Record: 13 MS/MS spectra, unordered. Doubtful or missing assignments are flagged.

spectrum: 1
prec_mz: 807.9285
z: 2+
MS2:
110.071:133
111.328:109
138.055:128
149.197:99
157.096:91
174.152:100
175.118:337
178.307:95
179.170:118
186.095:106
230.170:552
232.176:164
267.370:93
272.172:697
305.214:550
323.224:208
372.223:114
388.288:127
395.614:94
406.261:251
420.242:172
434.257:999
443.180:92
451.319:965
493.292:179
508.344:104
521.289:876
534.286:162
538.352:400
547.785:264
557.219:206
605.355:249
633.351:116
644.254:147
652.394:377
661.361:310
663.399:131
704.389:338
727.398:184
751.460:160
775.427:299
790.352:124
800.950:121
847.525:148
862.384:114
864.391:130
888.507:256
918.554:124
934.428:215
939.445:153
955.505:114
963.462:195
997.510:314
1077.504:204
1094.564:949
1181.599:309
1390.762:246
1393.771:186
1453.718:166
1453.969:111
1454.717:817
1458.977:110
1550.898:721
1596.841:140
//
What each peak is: 305.214: intact tag, 406.261: a1, 434.257: b1, 443.180: internal PPC[+45.9877]V, 451.319: y1, 493.292: a2, 521.289: b2, 538.352: y2, 547.785: y7++, 557.219: internal PPC[+45.9877]VN, 644.254: internal PPC[+45.9877]VNS, 652.394: y3, 751.460: y4, 864.391: b5, 963.462: b6, 997.510: y6, 1077.504: b7, 1094.564: y7, 1181.599: y8
Suggested sequence: [+304.2071]-ESPPC[+45.9877]VNSK[+304.2071], fairly confident, 90%
Observed mass: 1613.842 Da

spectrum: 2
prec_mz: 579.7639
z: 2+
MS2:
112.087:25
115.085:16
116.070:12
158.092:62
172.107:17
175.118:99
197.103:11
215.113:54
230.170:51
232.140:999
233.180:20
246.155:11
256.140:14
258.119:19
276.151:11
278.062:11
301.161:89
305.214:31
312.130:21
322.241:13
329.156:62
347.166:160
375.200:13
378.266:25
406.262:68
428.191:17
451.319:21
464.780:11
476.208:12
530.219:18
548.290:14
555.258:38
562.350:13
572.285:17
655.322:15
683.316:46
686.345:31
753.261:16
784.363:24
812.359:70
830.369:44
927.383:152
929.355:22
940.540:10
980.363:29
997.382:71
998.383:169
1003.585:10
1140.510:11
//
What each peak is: 112.087: imm R-NH3, 158.092: y1-NH3, 175.118: y1, 215.113: y2-NH3, 232.140: y2, 278.062: internal C[+45.9877]Q, 305.214: intact tag, 329.156: y3-H2O, 347.166: y3, 378.266: a1, 406.262: b1, 476.208: y4, 555.258: b2, 655.322: a3, 683.316: b3, 753.261: y6, 784.363: a4, 812.359: b4, 927.383: b5
Suggested sequence: [+304.2071]-TC[+45.9877]QEN[+0.9840]GR, fairly confident, 90%
Observed mass: 1157.513 Da

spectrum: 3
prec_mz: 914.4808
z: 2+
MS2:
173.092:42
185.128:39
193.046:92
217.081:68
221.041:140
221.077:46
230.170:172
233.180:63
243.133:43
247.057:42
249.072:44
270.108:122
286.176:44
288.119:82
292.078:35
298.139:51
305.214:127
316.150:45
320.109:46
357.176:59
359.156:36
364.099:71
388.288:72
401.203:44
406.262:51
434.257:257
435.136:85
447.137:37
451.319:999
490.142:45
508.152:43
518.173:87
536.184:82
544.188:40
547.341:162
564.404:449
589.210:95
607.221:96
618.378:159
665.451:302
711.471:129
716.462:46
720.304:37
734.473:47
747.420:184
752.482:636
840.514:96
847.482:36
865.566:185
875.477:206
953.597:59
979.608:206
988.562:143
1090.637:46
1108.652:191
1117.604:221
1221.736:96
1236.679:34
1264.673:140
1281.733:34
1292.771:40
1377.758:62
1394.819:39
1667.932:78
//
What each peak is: 173.092: internal TA, 185.128: internal AL, 193.046: a2, 217.081: internal DT, 221.041: b2, 221.077: internal C[+45.9877]V-CO, 243.133: internal LE, 249.072: internal C[+45.9877]V, 270.108: internal DTA-H2O, 286.176: internal TAL, 288.119: internal DTA, 298.139: internal VDT-H2O, 305.214: intact tag, 316.150: internal VDT, 320.109: b3, 357.176: internal LEN, 364.099: internal C[+45.9877]VD, 401.203: internal DTAL, 435.136: b4, 451.319: y1, 518.173: b5-H2O, 536.184: b5, 564.404: y2, 589.210: b6-H2O, 607.221: b6, 665.451: y3, 720.304: b7, 734.473: y4-H2O, 752.482: y4, 865.566: y5, 979.608: y6, 1090.637: y7-H2O, 1108.652: y7, 1221.736: y8, 1292.771: y9
Suggested sequence: AC[+45.9877]VDTALENLSTLK[+304.2071], fairly confident, 90%
Observed mass: 1826.947 Da

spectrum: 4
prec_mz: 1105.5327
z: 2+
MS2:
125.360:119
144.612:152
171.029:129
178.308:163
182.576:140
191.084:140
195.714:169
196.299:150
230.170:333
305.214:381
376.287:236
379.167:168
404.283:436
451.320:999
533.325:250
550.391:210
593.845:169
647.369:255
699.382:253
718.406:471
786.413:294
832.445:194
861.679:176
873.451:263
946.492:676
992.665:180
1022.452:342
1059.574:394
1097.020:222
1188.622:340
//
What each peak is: 305.214: intact tag, 376.287: a1, 404.283: b1, 451.320: y1, 533.325: b2, 550.391: y2, 647.369: b3, 699.382: y3, 718.406: b4, 786.413: y4, 832.445: b5, 873.451: y5, 946.492: b6, 1022.452: y6, 1059.574: b7, 1097.020: precursor-NH3++, 1188.622: b8
Suggested sequence: [+304.2071]-VENANNLEC[+45.9877]SSC[+45.9877]VK[+304.2071], fairly confident, 90%
Observed mass: 2209.051 Da

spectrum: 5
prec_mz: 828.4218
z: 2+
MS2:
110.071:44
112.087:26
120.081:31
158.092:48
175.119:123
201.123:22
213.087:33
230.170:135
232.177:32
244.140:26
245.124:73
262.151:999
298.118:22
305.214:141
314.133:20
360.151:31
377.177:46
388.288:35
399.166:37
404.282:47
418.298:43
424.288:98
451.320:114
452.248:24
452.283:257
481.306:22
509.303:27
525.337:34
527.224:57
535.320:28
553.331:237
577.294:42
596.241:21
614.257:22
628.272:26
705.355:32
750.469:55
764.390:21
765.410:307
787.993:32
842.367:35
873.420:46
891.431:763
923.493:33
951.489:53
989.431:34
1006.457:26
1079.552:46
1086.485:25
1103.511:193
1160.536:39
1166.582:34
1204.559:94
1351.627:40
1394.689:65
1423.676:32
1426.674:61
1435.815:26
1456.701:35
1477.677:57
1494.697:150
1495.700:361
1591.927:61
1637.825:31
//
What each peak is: 112.087: imm R-NH3, 120.081: imm F, 158.092: y1-NH3, 175.119: y1, 201.123: internal SL, 213.087: internal PD, 244.140: y2-H2O, 245.124: y2-NH3, 262.151: y2, 305.214: intact tag, 314.133: internal TPD, 360.151: y3-NH3, 377.177: y3, 399.166: internal PDW, 424.288: a1, 452.283: b1, 525.337: a2, 527.224: internal PDWQ, 535.320: b2-H2O, 553.331: b2, 577.294: y5, 614.257: internal PDWQS, 705.355: y6, 765.410: b4, 873.420: y7-H2O, 891.431: y7, 923.493: a5, 951.489: b5, 989.431: y8-NH3, 1006.457: y8, 1079.552: b6, 1086.485: y9-NH3, 1103.511: y9, 1166.582: b7, 1204.559: y10, 1394.689: b9
Suggested sequence: (tmtpro)-FTPDWQSLDSR, confident, 99%
Mass error: +0.9 ppm | Matched intensity: 72% | Bond coverage: 10 of 10 | Observed mass: 1654.829 Da | Order not fixed by the main ion series: none

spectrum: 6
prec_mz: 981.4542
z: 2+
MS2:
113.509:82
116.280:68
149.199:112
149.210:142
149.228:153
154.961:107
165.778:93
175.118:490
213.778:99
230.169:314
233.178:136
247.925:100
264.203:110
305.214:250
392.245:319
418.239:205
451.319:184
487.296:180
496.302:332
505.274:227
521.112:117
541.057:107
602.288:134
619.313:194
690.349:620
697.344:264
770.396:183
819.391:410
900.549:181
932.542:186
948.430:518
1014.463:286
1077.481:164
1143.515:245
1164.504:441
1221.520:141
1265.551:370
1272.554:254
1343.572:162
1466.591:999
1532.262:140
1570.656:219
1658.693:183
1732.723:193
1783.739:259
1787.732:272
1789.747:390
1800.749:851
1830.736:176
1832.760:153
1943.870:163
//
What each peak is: 175.118: y1, 305.214: intact tag, 392.245: b1, 418.239: y4, 505.274: y5, 602.288: y6-NH3, 619.313: y6, 690.349: y7, 697.344: b3, 819.391: y8, 948.430: y9, 1014.463: b6, 1077.481: y10, 1143.515: b7, 1164.504: y11, 1265.551: y12, 1272.554: b8, 1343.572: b9, 1466.591: y13-NH3, 1570.656: y14
Suggested sequence: (tmtpro)-SSW(diox)TSEEEANSAATR, fairly confident, 90%
Mass error: +0.2 ppm | Matched intensity: 53% | Bond coverage: 11 of 14 | Observed mass: 1960.894 Da | Order not fixed by the main ion series: S2-W3, A12-T14

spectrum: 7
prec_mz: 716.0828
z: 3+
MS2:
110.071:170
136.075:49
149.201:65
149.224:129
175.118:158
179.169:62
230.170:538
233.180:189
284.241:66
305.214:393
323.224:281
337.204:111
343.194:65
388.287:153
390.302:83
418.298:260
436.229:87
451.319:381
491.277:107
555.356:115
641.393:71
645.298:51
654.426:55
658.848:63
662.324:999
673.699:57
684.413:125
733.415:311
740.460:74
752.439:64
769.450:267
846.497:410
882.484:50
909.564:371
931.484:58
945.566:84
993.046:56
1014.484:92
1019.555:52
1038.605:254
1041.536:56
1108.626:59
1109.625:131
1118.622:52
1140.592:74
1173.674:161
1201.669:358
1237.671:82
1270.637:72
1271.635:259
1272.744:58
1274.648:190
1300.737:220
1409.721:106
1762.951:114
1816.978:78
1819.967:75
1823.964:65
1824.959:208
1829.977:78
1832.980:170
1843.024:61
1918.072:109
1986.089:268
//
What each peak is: 136.075: imm Y, 305.214: intact tag, 451.319: y1, 733.415: y4, 846.497: y5, 909.564: b3, 945.566: y6, 1038.605: b4, 1108.626: y7, 1173.674: a5, 1201.669: b5, 1237.671: y8, 1272.744: a6, 1300.737: b6, 1409.721: y10
Suggested sequence: (tmtpro)-K(tmtpro)GDEYVIN(-nh3)GQK(tmtpro), tentative, 45% / (tmtpro)-K(tmtpro)GDEYVINGQ(-nh3)K(tmtpro), doubtful, 25%
Too few site-determining ions to place the modification firmly.
Observed mass: 2145.227 Da

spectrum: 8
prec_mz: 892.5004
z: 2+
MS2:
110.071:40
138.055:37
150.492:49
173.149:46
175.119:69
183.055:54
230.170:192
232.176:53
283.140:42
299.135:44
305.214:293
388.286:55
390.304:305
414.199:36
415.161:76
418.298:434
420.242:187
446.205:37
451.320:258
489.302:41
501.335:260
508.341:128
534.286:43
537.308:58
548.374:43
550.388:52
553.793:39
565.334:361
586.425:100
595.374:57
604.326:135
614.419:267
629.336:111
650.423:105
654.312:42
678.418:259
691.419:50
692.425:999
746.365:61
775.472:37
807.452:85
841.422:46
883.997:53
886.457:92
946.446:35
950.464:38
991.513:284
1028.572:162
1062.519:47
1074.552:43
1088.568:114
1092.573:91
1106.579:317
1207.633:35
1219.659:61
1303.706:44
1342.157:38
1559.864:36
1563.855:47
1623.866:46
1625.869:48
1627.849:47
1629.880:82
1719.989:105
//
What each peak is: 305.214: intact tag, 390.304: a1, 415.161: internal PW(ox)D, 418.298: b1, 451.320: y1, 501.335: b2-CH4SO, 508.341: y2, 553.793: y7++, 565.334: b2, 595.374: y3, 614.419: b3-CH4SO, 650.423: a3, 678.418: b3, 692.425: y4, 775.472: b4, 807.452: y5, 991.513: y6-H2O, 1028.572: b6-CH4SO, 1074.552: b6-H2O, 1088.568: y7-H2O, 1092.573: b6, 1106.579: y7, 1219.659: y8
Suggested sequence: (tmtpro)-IM(ox)LPW(ox)DPSGK(tmtpro), leaning, 70%
Observed mass: 1782.986 Da

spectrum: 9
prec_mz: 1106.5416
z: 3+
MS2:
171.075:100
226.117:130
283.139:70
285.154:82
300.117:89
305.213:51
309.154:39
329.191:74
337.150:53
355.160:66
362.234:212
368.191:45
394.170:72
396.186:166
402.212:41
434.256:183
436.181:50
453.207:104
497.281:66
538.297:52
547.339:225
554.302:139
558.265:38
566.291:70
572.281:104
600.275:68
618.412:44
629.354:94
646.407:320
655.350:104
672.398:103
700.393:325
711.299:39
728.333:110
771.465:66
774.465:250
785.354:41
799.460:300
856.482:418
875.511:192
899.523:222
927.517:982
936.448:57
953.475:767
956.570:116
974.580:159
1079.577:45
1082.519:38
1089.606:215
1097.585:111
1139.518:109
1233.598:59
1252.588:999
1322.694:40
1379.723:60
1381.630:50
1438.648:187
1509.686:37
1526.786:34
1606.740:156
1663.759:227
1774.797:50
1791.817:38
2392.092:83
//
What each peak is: 171.075: internal P(ox)G, 226.117: internal PQ, 283.139: internal GPQ, 285.154: internal GAVG, 300.117: internal GEP(ox), 305.213: intact tag, 329.191: y3, 355.160: internal PAGE, 362.234: b1, 396.186: internal P(ox)GPQ, 453.207: internal P(ox)GPQG, 497.281: y5, 554.302: y6, 558.265: internal PQGFQ, 600.275: internal P(ox)GPQGF, 629.354: b4, 655.350: y7, 672.398: a5, 700.393: b5, 771.465: a6, 799.460: b6, 856.482: b7, 899.523: a8, 927.517: b8, 936.448: y10-NH3, 953.475: y10, 1079.577: b10-H2O, 1082.519: y11, 1097.585: b10, 1139.518: y24++, 1252.588: y13, 1322.694: b12, 1379.723: b13, 1381.630: y14, 1438.648: y15, 1509.686: y16, 1526.786: b14, 1606.740: y17, 1663.759: y18, 1774.797: y19-NH3, 1791.817: y19
Suggested sequence: (tmtpro)-GPP(ox)GAVGAP(ox)GPQGFQGPAGEP(ox)GEP(ox)GQTGPAGPR, leaning, 70%
Observed mass: 3316.603 Da

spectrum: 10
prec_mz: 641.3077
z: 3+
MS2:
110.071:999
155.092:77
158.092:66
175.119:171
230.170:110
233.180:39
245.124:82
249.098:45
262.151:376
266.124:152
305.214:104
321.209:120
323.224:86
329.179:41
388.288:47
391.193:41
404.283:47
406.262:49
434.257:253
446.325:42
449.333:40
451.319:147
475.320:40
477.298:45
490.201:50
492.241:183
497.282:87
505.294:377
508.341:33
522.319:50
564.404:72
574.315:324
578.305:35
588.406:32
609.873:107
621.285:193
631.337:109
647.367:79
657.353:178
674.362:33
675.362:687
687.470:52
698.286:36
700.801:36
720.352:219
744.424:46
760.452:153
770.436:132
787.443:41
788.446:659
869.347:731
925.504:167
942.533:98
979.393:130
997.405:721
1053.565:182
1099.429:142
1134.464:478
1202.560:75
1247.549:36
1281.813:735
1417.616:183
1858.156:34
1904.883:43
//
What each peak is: 110.071: imm H, 158.092: y1-NH3, 175.119: y1, 245.124: y2-NH3, 262.151: y2, 266.124: internal HQ, 305.214: intact tag, 391.193: y3, 406.262: a1, 434.257: b1, 477.298: a2, 490.201: y8-H2O++, 492.241: y4, 505.294: b2, 574.315: b3, 621.285: y5, 647.367: a4, 657.353: b4-H2O, 675.362: b4, 700.801: y12-NH3++, 720.352: y6, 760.452: a5, 770.436: b5-H2O, 788.446: b5, 869.347: y7, 925.504: b6, 979.393: y8-H2O, 997.405: y8, 1053.565: b7, 1134.464: y9, 1202.560: b8, 1247.549: y10, 1417.616: y12
Suggested sequence: [+304.2071]-EAS[-18.0106]TIHQC[+45.9877]VETESR, doubtful, 30% / [+304.2071]-EAST[-18.0106]IHQC[+45.9877]VETESR, doubtful, 10%
Too few site-determining ions to place the modification firmly.
Observed mass: 1920.901 Da

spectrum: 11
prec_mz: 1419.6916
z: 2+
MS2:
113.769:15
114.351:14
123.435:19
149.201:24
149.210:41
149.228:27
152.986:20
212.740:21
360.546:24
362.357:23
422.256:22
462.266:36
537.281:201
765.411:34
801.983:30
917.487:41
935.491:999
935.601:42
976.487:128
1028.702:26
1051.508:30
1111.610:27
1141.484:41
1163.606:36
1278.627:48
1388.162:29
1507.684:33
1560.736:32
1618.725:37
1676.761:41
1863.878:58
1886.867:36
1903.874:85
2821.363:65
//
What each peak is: no assignments
Suggested sequence: unassigned
Observed mass: 2837.369 Da

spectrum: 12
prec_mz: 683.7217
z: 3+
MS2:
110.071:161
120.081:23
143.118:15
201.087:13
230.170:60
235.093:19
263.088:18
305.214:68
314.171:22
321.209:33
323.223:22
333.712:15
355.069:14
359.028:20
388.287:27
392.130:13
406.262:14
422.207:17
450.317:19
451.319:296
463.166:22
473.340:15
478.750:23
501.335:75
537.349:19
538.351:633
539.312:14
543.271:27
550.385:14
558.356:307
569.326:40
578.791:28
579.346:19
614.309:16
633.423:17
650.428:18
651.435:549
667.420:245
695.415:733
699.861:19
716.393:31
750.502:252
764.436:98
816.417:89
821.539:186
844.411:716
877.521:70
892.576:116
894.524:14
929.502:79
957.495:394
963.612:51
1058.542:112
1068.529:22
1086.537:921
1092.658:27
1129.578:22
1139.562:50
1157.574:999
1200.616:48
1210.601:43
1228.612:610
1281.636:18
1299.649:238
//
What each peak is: 110.071: imm H, 201.087: internal EA, 235.093: internal C[+45.9877]L-CO, 263.088: internal C[+45.9877]L, 305.214: intact tag, 314.171: internal LEA, 392.130: internal C[+45.9877]LE, 451.319: y1, 463.166: internal C[+45.9877]LEA, 473.340: a2, 501.335: b2, 538.351: y2, 558.356: b3, 633.423: y3-H2O, 651.435: y3, 667.420: a4, 695.415: b4, 699.861: b11++, 750.502: y4, 816.417: a5, 821.539: y5, 844.411: b5, 892.576: y6, 929.502: a6, 957.495: b6, 963.612: y7, 1058.542: a7, 1068.529: b7-H2O, 1086.537: b7, 1092.658: y8, 1129.578: a8, 1139.562: b8-H2O, 1157.574: b8, 1200.616: a9, 1210.601: b9-H2O, 1228.612: b9, 1281.636: b10-H2O, 1299.649: b10
Suggested sequence: [+304.2071]-PVGHC[+45.9877]LEAAAVLSK[+304.2071], fairly confident, 90%
Observed mass: 2048.143 Da

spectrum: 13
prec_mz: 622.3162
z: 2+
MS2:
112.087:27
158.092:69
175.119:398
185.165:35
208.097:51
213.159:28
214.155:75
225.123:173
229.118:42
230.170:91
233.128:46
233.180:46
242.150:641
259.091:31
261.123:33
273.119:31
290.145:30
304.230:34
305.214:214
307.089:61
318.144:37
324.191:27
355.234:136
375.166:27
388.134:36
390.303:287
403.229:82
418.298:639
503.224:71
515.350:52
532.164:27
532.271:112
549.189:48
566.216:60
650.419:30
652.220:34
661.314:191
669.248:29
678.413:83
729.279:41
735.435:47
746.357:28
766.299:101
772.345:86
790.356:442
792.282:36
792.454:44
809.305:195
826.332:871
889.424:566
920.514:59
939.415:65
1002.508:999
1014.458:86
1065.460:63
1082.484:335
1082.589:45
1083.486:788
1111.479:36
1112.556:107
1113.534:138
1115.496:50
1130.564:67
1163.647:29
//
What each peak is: 112.087: imm R-NH3, 158.092: y1-NH3, 175.119: y1, 305.214: intact tag, 307.089: y2-NH3, 318.144: internal PYG, 375.166: internal PYGG, 390.303: a1, 418.298: b1, 503.224: internal PYGGQ, 515.350: b2, 549.189: y5-NH3, 566.216: y5, 650.419: a3, 652.220: internal PYGGQC[+45.9877], 678.413: b3, 729.279: y6, 735.435: b4, 792.454: b5, 809.305: y7-NH3, 826.332: y7, 920.514: b6
Suggested sequence: [+304.2071]-LPYGGQC[+45.9877]R, fairly confident, 90%
Observed mass: 1242.618 Da

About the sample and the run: Species: Mus musculus. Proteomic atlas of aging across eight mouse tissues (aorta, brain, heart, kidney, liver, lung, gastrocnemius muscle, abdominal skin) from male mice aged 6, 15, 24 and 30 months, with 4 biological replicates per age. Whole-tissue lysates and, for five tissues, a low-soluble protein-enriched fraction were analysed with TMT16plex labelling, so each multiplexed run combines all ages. Proteins were cut into peptides with trypsin. Data acquired on Orbitrap Fusion Lumos.